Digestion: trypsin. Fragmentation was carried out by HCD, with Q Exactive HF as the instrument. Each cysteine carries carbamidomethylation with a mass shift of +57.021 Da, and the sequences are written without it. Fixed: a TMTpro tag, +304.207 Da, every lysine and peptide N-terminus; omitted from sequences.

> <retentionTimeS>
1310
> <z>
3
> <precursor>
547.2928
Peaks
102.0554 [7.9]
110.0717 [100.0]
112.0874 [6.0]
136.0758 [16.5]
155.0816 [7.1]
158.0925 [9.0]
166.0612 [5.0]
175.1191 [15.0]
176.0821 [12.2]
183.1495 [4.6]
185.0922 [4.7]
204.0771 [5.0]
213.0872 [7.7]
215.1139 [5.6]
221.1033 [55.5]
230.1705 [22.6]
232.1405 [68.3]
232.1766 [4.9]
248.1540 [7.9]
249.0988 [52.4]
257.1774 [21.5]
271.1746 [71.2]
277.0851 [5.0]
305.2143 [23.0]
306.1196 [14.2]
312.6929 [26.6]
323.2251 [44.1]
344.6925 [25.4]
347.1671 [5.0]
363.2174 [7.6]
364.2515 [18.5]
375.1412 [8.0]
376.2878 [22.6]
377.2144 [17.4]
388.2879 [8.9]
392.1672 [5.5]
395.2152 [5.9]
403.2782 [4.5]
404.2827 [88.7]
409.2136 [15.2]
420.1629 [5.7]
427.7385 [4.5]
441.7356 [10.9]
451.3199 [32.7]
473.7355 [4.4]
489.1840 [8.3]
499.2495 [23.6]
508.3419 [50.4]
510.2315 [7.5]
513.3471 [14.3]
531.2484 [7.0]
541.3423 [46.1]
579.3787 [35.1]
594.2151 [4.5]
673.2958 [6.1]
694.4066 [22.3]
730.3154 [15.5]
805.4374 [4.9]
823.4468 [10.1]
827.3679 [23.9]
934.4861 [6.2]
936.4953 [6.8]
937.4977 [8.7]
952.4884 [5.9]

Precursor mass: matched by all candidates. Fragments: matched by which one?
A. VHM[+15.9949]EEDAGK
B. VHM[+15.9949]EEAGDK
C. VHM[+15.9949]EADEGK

A

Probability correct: 0.99
Matched peaks: immonium E at 102.0554, immonium H at 110.0717, b(2)(2+) at 271.1746, M[+15.9949]E internal at 277.0851, intact tag at 305.2143, b(3)(2+) at 344.6925, a(1) at 376.2878, b(1) at 404.2827, b(4)(2+) at 409.2136, y(1) at 451.3199, b(5)(2+) at 473.7355, y(2) at 508.3419, a(2) at 513.3471, b(6)(2+) at 531.2484, b(2) at 541.3423, y(3) at 579.3787, y(4) at 694.4066, y(5)-H2O at 805.4374, y(5) at 823.4468, y(6)-H2O at 934.4861, y(6) at 952.4884